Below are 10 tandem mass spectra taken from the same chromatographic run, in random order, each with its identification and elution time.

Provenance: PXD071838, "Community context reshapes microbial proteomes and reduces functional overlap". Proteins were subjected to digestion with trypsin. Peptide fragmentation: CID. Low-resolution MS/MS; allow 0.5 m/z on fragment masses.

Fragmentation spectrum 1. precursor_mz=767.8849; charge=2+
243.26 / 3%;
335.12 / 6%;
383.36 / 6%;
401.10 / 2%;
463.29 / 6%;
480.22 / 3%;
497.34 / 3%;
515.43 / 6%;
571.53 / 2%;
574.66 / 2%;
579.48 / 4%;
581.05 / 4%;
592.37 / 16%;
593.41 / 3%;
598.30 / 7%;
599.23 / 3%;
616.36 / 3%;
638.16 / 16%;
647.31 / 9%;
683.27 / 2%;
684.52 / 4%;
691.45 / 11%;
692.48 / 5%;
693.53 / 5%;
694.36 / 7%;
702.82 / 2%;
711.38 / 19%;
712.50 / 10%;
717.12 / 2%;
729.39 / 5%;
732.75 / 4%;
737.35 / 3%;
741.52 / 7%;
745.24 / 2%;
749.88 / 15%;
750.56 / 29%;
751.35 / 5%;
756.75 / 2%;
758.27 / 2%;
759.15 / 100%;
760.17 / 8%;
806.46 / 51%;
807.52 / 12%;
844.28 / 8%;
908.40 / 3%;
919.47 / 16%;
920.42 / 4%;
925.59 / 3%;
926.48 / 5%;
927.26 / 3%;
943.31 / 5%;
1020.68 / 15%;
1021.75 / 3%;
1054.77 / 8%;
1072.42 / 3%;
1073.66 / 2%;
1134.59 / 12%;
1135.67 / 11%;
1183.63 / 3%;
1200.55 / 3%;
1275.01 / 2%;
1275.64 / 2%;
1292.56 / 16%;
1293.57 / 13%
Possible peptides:
1. IEGTNTIDVEQTSK, probability 0.99
Assignments:
243.26 → b2+
335.12 → y3+
383.36 → b4-H2O+
401.10 → b4+
463.29 → y4+
497.34 → b5-H2O+
515.43 → b5+
592.37 → y5+
593.41 → y5+ M+1
598.30 → b6-H2O+
616.36 → b6+
647.31 → y12++
691.45 → y6+
692.48 → y6+ M+1
711.38 → b7-H2O+ or y13++
729.39 → b7+
759.15 → prec-H2O++
806.46 → y7+
807.52 → y7+ M+1
919.47 → y8+
920.42 → y8+ M+1
925.59 → b9-H2O+
926.48 → b9-NH3+
1020.68 → y9+
1021.75 → y9+ M+1
1072.42 → b10+
1134.59 → y10+
1183.63 → b11-NH3+
1200.55 → b11+
1275.64 → y12-NH3+
1292.56 → y12+
1293.57 → y12+ M+1
Recorded at 36.0 min

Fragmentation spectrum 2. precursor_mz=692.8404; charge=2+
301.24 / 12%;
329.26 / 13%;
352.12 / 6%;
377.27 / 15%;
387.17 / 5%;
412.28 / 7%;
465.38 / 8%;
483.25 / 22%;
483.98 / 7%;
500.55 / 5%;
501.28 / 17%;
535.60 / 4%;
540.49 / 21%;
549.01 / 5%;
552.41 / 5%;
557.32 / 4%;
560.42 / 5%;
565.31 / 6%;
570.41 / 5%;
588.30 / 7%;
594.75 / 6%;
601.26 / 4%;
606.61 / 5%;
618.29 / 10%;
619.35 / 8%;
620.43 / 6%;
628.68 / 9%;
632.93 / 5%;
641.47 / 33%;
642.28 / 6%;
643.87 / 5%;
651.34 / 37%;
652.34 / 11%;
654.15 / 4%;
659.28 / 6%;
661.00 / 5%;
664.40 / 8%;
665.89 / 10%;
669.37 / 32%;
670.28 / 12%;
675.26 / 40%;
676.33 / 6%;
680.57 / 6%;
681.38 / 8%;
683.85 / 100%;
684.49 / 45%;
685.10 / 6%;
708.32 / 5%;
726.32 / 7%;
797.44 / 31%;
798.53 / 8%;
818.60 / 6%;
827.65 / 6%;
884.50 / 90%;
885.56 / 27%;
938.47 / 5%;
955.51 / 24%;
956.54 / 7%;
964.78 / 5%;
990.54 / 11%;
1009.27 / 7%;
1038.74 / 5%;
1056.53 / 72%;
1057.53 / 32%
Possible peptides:
1. TGGITASVGTYSDR, probability 0.99
Assignments:
301.24 → a4+
329.26 → b4+
377.27 → y3+
412.28 → b5-H2O+
483.25 → b6-H2O+
501.28 → b6+
540.49 → y4+
570.41 → b7-H2O+
588.30 → b7+
641.47 → y5+
642.28 → y5+ M+1
669.37 → b8-H2O+
670.28 → b8-H2O+ M+1
681.38 → y6-NH3+
683.85 → prec-H2O++
797.44 → y7+
798.53 → y7+ M+1
884.50 → y8+
885.56 → y8+ M+1
938.47 → y9-NH3+
955.51 → y9+
956.54 → y9+ M+1
990.54 → b11-H2O+
1056.53 → y10+
1057.53 → y10+ M+1
Recorded at 37.7 min

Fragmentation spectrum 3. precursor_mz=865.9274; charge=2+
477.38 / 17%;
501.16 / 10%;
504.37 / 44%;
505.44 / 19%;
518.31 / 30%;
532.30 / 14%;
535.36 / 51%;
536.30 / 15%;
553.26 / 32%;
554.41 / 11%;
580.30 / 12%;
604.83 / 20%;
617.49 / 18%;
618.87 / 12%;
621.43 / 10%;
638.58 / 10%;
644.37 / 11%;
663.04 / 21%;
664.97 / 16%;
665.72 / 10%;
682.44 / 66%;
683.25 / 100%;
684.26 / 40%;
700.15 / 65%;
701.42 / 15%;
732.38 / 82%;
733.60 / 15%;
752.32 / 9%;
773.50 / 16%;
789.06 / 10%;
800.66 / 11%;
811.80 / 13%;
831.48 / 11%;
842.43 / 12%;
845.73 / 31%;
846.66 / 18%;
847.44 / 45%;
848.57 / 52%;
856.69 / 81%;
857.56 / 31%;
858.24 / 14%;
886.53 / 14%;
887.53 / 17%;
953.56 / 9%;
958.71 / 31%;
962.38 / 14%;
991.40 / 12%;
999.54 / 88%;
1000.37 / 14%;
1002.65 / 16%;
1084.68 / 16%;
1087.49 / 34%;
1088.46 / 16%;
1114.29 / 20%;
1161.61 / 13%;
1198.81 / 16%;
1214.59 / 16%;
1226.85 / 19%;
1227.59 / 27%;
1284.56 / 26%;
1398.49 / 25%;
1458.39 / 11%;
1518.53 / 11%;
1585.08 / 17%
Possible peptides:
1. SDAELQELIDLGNDAK, probability 0.99
Assignments:
504.37 → y5+
505.44 → y5+ M+1
617.49 → y6+
644.37 → b6+
664.97 → y12++
732.38 → y7+
773.50 → b7+
845.73 → y8+
846.66 → y8+ M+1
856.69 → prec-H2O++
886.53 → b8+
958.71 → y9+
999.54 → b9+
1000.37 → b9+ M+1
1087.49 → y10+
1088.46 → y10+ M+1
1227.59 → b11+
1284.56 → b12+
1398.49 → b13+
Recorded at 74.8 min

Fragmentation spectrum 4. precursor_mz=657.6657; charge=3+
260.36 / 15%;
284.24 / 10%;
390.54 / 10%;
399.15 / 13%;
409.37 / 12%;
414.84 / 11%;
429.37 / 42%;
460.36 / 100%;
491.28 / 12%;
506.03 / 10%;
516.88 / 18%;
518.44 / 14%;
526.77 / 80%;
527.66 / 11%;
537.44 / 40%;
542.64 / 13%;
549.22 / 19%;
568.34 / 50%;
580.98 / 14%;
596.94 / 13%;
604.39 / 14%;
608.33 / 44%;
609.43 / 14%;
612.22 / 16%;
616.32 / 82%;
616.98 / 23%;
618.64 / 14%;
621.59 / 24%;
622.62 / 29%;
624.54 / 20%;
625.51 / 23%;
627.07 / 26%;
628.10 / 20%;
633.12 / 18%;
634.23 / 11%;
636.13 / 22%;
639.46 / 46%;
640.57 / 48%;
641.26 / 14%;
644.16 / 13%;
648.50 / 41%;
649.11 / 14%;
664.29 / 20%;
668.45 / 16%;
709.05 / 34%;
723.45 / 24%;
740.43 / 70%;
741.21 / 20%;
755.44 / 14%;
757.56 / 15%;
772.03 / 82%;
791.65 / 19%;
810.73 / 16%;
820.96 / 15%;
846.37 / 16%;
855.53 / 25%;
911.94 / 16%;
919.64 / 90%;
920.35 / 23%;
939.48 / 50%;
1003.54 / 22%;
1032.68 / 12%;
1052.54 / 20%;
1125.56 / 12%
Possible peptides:
1. ADNQPDVAQLPVSVFQDK, probability 0.99
Assignments:
284.24 → b3-NH3+
429.37 → b4+
460.36 → y8++
516.88 → y9++
526.77 → b10++
537.44 → y4+
580.98 → y10++
616.32 → y11++
641.26 → b6+
668.45 → b13++
709.05 → b14-H2O++
723.45 → y6+ or y13++
740.43 → b7+
772.03 → y14++
791.65 → b15++
855.53 → b16++
919.64 → y8+
939.48 → b9+
1032.68 → y9+
1052.54 → b10+
Recorded at 69.0 min

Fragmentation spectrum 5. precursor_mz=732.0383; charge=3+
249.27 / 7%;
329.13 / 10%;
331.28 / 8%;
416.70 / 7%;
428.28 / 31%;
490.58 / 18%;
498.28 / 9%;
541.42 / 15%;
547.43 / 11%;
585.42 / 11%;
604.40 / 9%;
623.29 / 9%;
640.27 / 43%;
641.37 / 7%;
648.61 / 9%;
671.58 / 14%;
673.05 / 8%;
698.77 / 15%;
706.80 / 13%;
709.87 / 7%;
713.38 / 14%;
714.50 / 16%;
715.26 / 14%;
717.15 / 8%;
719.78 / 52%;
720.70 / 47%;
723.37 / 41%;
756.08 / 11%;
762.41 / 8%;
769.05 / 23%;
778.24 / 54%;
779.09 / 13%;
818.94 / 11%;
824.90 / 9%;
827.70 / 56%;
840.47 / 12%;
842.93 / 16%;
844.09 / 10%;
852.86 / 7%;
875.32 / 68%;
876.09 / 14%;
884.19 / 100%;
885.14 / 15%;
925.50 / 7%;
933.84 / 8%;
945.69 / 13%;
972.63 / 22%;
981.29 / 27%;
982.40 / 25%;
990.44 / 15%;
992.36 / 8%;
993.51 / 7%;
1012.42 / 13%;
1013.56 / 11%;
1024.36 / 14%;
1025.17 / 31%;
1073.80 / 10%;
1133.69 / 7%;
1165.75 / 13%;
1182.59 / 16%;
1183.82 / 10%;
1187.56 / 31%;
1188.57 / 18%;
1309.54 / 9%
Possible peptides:
1. DVNVLVVNTEVYSNTGGQASK, probability 0.99
Assignments:
329.13 → b3+
428.28 → b4+
541.42 → b5+
547.43 → y6+
640.27 → b6+
641.37 → b6+ M+1
648.61 → y7+
671.58 → y13++
717.15 → b13++
762.41 → y8+
769.05 → y15-H2O++
778.24 → y15++
824.90 → b15++
827.70 → y16++
852.86 → b16++
884.19 → y17++
933.84 → y18++
945.69 → b18++
981.29 → b19++
990.44 → y19++
1012.42 → y10+
1013.56 → y10+ M+1
1182.59 → b11+
Recorded at 63.1 min

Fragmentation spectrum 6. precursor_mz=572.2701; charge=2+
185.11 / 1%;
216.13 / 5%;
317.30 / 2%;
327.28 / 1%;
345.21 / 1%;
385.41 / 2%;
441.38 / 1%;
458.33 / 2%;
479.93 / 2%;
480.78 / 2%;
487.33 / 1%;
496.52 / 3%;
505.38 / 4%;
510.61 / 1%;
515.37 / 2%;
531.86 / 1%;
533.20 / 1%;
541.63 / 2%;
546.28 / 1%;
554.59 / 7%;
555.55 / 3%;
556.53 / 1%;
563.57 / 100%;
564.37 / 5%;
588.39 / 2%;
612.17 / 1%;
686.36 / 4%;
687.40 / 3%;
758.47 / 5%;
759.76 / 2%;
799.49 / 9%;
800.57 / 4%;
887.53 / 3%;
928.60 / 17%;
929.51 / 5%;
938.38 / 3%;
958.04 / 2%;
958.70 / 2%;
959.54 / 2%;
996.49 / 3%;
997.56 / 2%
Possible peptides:
1. NTELNDFYK, probability 0.99
Assignments:
216.13 → b2+
458.33 → b4+
515.37 → y8++
563.57 → prec-H2O++
686.36 → y5+
687.40 → b6+
799.49 → y6+
800.57 → y6+ M+1
928.60 → y7+
929.51 → y7+ M+1
997.56 → b8+
Recorded at 44.8 min

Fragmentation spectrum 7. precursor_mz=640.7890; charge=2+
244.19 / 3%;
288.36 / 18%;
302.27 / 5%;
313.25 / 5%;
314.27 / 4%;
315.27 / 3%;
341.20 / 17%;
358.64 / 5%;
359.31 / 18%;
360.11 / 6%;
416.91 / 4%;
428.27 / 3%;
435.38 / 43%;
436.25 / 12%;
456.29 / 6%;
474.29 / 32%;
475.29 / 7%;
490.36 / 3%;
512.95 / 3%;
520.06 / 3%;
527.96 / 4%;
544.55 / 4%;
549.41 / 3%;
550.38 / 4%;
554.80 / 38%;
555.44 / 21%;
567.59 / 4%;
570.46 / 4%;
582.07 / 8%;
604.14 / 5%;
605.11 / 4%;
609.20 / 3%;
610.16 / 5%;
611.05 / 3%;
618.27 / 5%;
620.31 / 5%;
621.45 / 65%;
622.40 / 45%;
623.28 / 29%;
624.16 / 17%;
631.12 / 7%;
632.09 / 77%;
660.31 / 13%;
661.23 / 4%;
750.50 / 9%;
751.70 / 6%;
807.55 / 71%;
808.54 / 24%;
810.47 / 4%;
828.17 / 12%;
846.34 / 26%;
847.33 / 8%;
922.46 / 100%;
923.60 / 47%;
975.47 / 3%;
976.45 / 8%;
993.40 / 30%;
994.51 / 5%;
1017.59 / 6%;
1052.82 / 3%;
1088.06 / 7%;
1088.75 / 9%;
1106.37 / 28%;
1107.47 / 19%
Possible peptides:
1. DGWDGEWFIR, probability 0.99
Assignments:
288.36 → y2+
341.20 → b3-H2O+
359.31 → b3+
435.38 → y3+
436.25 → y3+ M+1
456.29 → b4-H2O+
474.29 → b4+
475.29 → b4+ M+1
554.80 → y8++
621.45 → y4+
632.09 → prec-H2O++
660.31 → b6+
661.23 → b6+ M+1
750.50 → y5+
807.55 → y6+
808.54 → y6+ M+1
846.34 → b7+
847.33 → b7+ M+1
922.46 → y7+
923.60 → y7+ M+1
975.47 → b8-H2O+
993.40 → b8+
994.51 → b8+ M+1
Recorded at 75.9 min

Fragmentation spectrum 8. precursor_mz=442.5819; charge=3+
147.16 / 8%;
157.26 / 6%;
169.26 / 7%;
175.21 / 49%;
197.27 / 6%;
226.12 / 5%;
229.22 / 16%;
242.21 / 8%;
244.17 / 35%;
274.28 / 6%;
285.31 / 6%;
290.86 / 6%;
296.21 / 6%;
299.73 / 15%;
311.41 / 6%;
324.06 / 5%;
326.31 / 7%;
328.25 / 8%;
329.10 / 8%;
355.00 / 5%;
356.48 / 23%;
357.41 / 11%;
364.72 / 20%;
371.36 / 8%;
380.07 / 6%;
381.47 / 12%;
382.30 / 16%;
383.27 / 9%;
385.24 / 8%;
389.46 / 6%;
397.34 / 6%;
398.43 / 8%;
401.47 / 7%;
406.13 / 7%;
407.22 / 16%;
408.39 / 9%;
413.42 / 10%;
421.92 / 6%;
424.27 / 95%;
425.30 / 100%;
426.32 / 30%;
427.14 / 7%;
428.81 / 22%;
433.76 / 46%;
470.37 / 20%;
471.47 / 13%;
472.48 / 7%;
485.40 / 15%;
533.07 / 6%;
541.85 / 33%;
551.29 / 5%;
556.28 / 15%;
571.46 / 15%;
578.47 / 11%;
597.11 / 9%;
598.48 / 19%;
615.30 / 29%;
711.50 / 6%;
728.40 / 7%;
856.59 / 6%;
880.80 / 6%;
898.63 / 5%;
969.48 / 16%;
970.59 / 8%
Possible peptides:
1. AIEDGEIQLIPK, probability 0.99
Assignments:
147.16 → y1+
157.26 → a2+
244.17 → y2+
296.21 → b3-H2O+
356.48 → y6++
364.72 → b7++
428.81 → b8++
470.37 → y4+
485.40 → b9++
541.85 → b10++
571.46 → y10++
598.48 → y5+
615.30 → b6+
711.50 → y6+
728.40 → b7+
969.48 → b9+
970.59 → b9+ M+1
Recorded at 58.9 min

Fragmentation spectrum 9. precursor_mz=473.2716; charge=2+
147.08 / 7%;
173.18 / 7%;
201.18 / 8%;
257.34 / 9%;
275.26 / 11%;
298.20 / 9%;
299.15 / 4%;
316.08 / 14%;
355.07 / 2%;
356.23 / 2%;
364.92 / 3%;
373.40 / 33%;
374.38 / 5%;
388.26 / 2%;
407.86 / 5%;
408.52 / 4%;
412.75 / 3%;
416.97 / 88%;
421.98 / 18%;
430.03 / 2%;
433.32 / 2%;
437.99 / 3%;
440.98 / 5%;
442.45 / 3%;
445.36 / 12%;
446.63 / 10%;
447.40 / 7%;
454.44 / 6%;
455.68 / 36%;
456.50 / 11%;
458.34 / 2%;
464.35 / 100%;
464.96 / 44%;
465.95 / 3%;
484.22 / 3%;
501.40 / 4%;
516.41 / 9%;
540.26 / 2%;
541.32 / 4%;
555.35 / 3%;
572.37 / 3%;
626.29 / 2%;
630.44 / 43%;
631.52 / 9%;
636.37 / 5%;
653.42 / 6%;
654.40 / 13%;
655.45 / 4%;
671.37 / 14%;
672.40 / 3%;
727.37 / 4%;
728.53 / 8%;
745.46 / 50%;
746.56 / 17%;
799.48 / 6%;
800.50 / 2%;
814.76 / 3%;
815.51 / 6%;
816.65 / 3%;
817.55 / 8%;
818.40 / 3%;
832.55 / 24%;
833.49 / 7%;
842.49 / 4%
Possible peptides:
1. LSDNAAVKK, probability 0.99
Assignments:
147.08 → y1+
173.18 → a2+
201.18 → b2+
257.34 → y2-H2O+
275.26 → y2+
298.20 → b3-H2O+
316.08 → b3+ or y6++
373.40 → y7++
416.97 → y8++
445.36 → y4+
464.35 → prec-H2O++
484.22 → b5-NH3+
501.40 → b5+
516.41 → y5+
555.35 → b6-NH3+
572.37 → b6+
630.44 → y6+
631.52 → y6+ M+1
653.42 → b7-H2O+
654.40 → b7-NH3+
655.45 → b7-NH3+ M+1
671.37 → b7+
672.40 → b7+ M+1
727.37 → y7-H2O+
728.53 → y7-NH3+
745.46 → y7+
746.56 → y7+ M+1
799.48 → b8+
800.50 → b8+ M+1
815.51 → y8-NH3+
816.65 → y8-NH3+ M+1
832.55 → y8+
833.49 → y8+ M+1
Recorded at 11.0 min

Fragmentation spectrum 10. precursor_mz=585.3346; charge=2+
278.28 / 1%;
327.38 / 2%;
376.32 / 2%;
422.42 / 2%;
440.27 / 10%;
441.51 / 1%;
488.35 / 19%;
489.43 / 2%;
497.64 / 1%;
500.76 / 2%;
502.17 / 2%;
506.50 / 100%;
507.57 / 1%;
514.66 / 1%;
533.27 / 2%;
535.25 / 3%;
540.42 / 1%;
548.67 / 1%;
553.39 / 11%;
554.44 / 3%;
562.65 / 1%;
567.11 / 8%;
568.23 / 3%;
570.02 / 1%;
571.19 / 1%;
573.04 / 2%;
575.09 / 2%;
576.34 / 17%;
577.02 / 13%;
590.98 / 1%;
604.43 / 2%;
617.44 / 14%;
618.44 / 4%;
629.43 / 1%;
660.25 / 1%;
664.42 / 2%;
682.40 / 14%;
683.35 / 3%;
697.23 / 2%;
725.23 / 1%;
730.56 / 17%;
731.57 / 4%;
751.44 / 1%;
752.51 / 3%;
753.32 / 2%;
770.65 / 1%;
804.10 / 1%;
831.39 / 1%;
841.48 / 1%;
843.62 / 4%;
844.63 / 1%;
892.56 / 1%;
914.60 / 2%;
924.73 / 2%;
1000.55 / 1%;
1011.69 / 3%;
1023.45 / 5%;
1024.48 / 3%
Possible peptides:
1. ASPALLEPIMK, probability 0.99
Assignments:
327.38 → b4+
440.27 → b5+
488.35 → y4+
489.43 → y4+ M+1
506.50 → y9++
553.39 → b6+
554.44 → b6+ M+1
576.34 → prec-H2O++
617.44 → y5+
618.44 → y5+ M+1
664.42 → b7-H2O+
682.40 → b7+
683.35 → b7+ M+1
730.56 → y6+
731.57 → y6+ M+1
843.62 → y7+
844.63 → y7+ M+1
1011.69 → y9+
Recorded at 56.4 min